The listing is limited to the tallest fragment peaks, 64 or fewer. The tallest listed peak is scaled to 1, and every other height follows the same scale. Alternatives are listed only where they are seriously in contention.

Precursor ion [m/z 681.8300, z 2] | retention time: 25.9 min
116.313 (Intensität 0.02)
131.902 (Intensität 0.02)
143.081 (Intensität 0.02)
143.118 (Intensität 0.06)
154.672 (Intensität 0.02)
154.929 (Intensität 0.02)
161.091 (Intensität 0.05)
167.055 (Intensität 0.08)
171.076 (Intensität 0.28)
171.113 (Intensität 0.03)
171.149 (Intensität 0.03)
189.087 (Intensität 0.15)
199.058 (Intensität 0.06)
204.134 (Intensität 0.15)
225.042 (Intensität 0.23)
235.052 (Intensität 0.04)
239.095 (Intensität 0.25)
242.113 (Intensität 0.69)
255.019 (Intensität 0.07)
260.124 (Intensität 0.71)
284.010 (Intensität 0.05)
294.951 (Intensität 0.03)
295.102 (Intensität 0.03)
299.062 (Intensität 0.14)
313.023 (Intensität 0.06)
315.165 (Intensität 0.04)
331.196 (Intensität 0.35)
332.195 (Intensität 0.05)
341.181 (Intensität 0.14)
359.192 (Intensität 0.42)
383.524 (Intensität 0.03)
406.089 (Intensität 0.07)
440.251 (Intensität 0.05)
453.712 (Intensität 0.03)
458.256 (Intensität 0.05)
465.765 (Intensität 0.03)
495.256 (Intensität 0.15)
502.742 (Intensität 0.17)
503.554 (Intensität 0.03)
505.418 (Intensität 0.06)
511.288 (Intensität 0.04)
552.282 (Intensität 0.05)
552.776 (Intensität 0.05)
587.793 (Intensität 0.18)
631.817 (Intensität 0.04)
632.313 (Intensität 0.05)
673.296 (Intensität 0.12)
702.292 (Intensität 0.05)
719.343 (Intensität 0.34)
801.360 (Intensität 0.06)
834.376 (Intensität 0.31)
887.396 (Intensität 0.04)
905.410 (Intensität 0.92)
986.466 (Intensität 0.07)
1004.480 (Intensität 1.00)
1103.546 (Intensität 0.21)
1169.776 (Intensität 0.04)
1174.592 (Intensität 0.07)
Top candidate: TSAVVADSHYQGK, probability 90%
Modified residues: none
Elemental formula: C58H91N17O21
Calculated monoisotopic mass: 1361.6575 Da
Mass error: -8.9 ppm
Matched intensity: 79%
Backbone bonds with an ion: 10 of 12
From protein: Zinc finger matrin-type protein 4 (ZMAT4, Q9H898)
Residues: 85-97
Residues the ladder does not order: T1-S2, G12-K13
Identified fragments: y2 +GK 204.13, y3 +Q 332.20, y4 +Y 495.26, y5 +H 632.31, y6 +S 719.34, y7 +D 834.38, y8 +A 905.41, y9 +V 1004.48, y9^2 502.74, y10 +V 1103.55, y10^2 552.28, y11 +A 1174.59, y11^2 587.79, b2 +TS 189.09, b3 +A 260.12, b4 +V 359.19, b5 +V 458.26, y3-NH3 315.17, y8-H2O 887.40, y9-H2O 986.47, b2-H2O 171.08, b3-H2O 242.11, b4-H2O 341.18, b5-H2O 440.25, b6-H2O 511.29, a2 161.09, a4 331.20, int. AV-CO 143.12, int. AV 171.11

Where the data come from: The sample was taken from Homo sapiens. The peptide ions were fragmented by HCD.